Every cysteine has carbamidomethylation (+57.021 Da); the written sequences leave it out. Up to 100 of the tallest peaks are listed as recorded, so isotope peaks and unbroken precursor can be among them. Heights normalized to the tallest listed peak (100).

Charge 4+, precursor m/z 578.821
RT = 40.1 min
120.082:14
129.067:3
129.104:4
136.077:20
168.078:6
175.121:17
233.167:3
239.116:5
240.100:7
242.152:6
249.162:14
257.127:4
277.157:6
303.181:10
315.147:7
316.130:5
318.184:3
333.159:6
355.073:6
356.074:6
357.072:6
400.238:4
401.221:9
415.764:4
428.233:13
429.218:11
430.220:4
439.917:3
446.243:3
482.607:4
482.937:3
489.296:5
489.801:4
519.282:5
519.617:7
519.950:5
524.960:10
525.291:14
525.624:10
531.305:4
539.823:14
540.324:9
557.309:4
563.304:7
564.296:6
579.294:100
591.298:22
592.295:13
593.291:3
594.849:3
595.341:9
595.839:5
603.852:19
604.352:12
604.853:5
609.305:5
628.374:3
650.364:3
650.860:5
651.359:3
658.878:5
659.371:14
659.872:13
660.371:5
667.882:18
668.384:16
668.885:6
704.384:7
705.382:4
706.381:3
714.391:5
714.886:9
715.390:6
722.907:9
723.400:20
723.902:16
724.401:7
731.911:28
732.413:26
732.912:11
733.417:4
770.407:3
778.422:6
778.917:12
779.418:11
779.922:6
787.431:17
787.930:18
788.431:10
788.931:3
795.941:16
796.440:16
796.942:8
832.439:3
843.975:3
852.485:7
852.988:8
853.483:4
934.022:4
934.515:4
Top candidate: QGFLYLQQQQTFGKKWRR
Confidence in the match: 99%
Modified residues: none; Calculated monoisotopic mass: 2311.2338 Da; Cleavages seen: 11 of 17; Residues the ladder does not order: Q1-F3, G13-R17
Ion assignments: 175.121 = y1 | 415.764 = y6^2 | 489.296 = y7^2 | 539.823 = y8^2 | 603.852 = y9^2 | 667.882 = y10^2 | 731.911 = y11^2 | 795.941 = y12^2 | 852.485 = y13^2 | 934.022 = y14^2 | 333.159 = b3 | 446.243 = b4 | 609.305 = b5 | 628.374 = y4-NH3 | 531.305 = y8-NH3^2 | 594.849 = y9-H2O^2 | 595.341 = y9-NH3^2 | 658.878 = y10-H2O^2 | 659.371 = y10-NH3^2 | 722.907 = y11-H2O^2 | 723.400 = y11-NH3^2 | 787.431 = y12-NH3^2 | 843.975 = y13-NH3^2 | 168.078 = b2-H2O | 315.147 = b3-H2O | 316.130 = b3-NH3 | 428.233 = b4-H2O | 429.218 = b4-NH3 | 591.298 = b5-H2O | 704.384 = b6-H2O | 832.439 = b7-H2O | 242.152 = internal LQ | 249.162 = internal LY-CO | 257.127 = internal QQ | 277.157 = internal LY | 318.184 = internal GFL | 120.082 = imm(F) | 136.077 = imm(Y) | 430.220 = b4-NH3 M+1 | 489.801 = y7^2 M+1 | 540.324 = y8^2 M+1 | 595.839 = y9-NH3^2 M+1 | 604.352 = y9^2 M+1 | 604.853 = y9^2 M+2 | 659.872 = y10-NH3^2 M+1 | 660.371 = y10-NH3^2 M+2 | 668.384 = y10^2 M+1 | 668.885 = y10^2 M+2 | 705.382 = b6-H2O M+1 | 706.381 = b6-H2O M+2 | 723.902 = y11-NH3^2 M+1 | 724.401 = y11-NH3^2 M+2 | 732.413 = y11^2 M+1 | 732.912 = y11^2 M+2 | 733.417 = y11^2 M+3 | 787.930 = y12-NH3^2 M+1 | 788.431 = y12-NH3^2 M+2 | 788.931 = y12-NH3^2 M+3 | 796.440 = y12^2 M+1 | 796.942 = y12^2 M+2 | 852.988 = y13^2 M+1 | 853.483 = y13^2 M+2 | 934.515 = y14^2 M+1

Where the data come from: In terms of species, the sample is from Homo sapiens. The proteins were cleaved with trypsin. The spectra were recorded with HCD fragmentation.